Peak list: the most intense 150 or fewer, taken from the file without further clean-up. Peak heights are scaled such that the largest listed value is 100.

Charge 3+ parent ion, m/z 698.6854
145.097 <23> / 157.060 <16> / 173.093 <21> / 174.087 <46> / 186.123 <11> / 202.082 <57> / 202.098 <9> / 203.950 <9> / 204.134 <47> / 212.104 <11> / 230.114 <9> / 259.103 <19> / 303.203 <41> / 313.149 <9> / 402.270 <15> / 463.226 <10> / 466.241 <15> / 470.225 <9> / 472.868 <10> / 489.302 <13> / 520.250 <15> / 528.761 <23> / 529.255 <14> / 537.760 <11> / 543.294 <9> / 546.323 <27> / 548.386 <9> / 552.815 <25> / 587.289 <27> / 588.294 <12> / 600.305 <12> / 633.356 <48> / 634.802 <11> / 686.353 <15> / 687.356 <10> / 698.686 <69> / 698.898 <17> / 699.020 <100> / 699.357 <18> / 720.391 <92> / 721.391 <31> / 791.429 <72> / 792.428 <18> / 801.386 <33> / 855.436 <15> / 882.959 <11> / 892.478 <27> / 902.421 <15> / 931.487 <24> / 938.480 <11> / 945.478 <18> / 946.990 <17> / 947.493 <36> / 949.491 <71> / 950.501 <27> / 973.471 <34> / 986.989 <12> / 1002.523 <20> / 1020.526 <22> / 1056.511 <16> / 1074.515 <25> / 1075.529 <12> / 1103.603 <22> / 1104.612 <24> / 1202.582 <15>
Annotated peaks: {"145.097": "AT-CO internal", "173.093": "AT internal", "174.087": "a2", "186.123": "y2-H2O", "202.082": "b2", "204.134": "y2", "212.104": "GAT-H2O internal", "230.114": "GAT internal", "259.103": "b3", "303.203": "y3", "402.270": "y4", "466.241": "y11-H2O 2+", "489.302": "y5", "528.761": "b11-H2O 2+", "529.255": "b11-NH3 2+", "537.760": "b11 2+", "546.323": "y6", "587.289": "b6", "588.294": "b6 13C", "633.356": "y7", "686.353": "b7", "687.356": "b7 13C", "698.686": "precursor 3+", "699.020": "precursor 3+ 13C", "699.357": "precursor 3+ 13C2", "720.391": "y8", "721.391": "y8 13C", "791.429": "y9", "792.428": "y9 13C", "801.386": "b8", "882.959": "y19 2+", "892.478": "y10", "902.421": "b9", "931.487": "y11-H2O", "938.480": "y21-NH3 2+", "945.478": "a10", "946.990": "y21 2+", "947.493": "y21 2+ 13C", "949.491": "y11", "950.501": "y11 13C", "973.471": "b10", "1002.523": "y12-H2O", "1020.526": "y12", "1056.511": "b11-H2O", "1074.515": "b11", "1202.582": "b13"}
Rank 1: NSGATRVN[+0.9840]TATAGTASSGSVVGK
Chance of being right: 99%
PTMs: deamidation on N8
Chemical formula: C83H144N28O35
Error: -0.2 ppm
Matched intensity: 84%
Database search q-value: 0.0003
From protein: Dihydrolipoamide acetyltransferase (ECC02_009508, A0A7J6XTZ5)
Precursor neutral mass: 2093.034 Da
Residues whose order the peaks leave open: N1-S2, T5-R6, G22-K23

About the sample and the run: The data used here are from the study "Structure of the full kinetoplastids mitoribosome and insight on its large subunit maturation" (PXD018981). Species listed for the study: Leishmania tarentolae and Trypanosoma cruzi cruzi. The peptides come from proteins digested with trypsin. The measurements were made on Q Exactive.